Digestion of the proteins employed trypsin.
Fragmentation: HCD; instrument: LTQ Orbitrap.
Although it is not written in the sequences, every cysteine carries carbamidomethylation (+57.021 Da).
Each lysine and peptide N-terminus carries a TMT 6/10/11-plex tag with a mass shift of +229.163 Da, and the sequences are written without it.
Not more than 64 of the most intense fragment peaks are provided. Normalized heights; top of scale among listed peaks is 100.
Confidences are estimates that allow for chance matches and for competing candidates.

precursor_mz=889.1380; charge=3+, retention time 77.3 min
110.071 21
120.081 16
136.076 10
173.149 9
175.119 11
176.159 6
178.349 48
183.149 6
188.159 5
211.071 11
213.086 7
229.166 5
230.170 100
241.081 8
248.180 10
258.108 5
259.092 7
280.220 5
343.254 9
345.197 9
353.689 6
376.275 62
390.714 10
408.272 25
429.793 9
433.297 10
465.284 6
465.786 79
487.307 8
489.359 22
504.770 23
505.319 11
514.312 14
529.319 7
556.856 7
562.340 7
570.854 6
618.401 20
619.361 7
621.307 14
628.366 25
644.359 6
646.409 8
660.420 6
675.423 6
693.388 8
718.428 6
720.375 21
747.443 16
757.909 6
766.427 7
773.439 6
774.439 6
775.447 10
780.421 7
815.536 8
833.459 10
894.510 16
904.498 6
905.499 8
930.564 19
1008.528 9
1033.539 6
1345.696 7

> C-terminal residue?
Lysine, i.e. K.

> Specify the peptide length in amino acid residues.
Its length is 16 residues.

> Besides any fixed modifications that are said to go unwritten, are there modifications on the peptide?
None.

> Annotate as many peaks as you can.
376.28 (y1), 489.36 (y2), 618.40 (y3), 747.44 (y4), 894.51 (y5), 815.54 (b3), 408.27 (b3 2+), 930.56 (b4), 465.79 (b4 2+), 514.31 (b5 2+), 570.85 (b6 2+), 628.37 (b7 2+), 562.34 (b6-NH3 2+), 619.36 (b7-H2O 2+), 120.08 (Imm-F), 230.17 (whole tag)

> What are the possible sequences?
KIDDPIDEEEEFEELK
Chance of being right: 99%
Close rivals: none close